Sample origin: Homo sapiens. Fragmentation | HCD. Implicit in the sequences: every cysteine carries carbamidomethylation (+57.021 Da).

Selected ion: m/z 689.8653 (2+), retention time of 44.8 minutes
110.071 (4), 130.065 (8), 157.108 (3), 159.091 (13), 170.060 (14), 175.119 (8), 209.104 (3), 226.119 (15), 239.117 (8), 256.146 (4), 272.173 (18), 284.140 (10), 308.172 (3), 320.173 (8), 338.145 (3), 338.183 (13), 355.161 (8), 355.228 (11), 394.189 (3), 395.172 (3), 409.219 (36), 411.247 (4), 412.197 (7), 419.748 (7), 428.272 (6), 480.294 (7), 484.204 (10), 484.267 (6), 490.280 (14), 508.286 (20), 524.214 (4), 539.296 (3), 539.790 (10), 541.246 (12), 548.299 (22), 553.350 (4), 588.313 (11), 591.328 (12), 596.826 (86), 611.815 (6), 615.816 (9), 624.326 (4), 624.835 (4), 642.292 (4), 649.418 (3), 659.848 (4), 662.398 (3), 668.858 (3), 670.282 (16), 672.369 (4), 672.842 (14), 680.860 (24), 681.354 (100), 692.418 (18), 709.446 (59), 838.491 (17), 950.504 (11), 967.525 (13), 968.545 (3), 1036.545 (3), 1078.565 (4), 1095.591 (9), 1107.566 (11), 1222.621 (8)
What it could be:
- WPQEEPAIRPR [99%]
Calculated mass: 1377.7153 Da | Precursor error: +0.5 ppm | Matched intensity: 72% | Cleavages seen: 8 of 10 | Neutral mass: 1377.716 Da
Peak labels: y1-H2O at 157.108 | immonium W at 159.091 | y1 at 175.119 | internal-PQ at 226.119 | a2 at 256.146 | y2 at 272.173 | b2 at 284.140 | internal-PQE at 355.161 | y6 2+ at 355.228 | b3-H2O at 394.189 | b3-NH3 at 395.172 | y3-NH3 at 411.247 | b3 at 412.197 | y7 2+ at 419.748 | y3 at 428.272 | internal-PQEE at 484.204 | y8 2+ at 484.267 | b4-NH3 at 524.214 | y9-H2O 2+ at 539.296 | y9-NH3 2+ at 539.790 | b4 at 541.246 | y9 2+ at 548.299 | y10-NH3 2+ at 588.313 | y10 2+ at 596.826 | a5 at 642.292 | b5 at 670.282 | precursor-H2O 2+ at 680.860 | precursor-NH3 2+ at 681.354 | y6-NH3 at 692.418 | y6 at 709.446 | y7 at 838.491 | y8-NH3 at 950.504 | y8 at 967.525 | y9-NH3 at 1078.565 | y9 at 1095.591 | b9 at 1107.566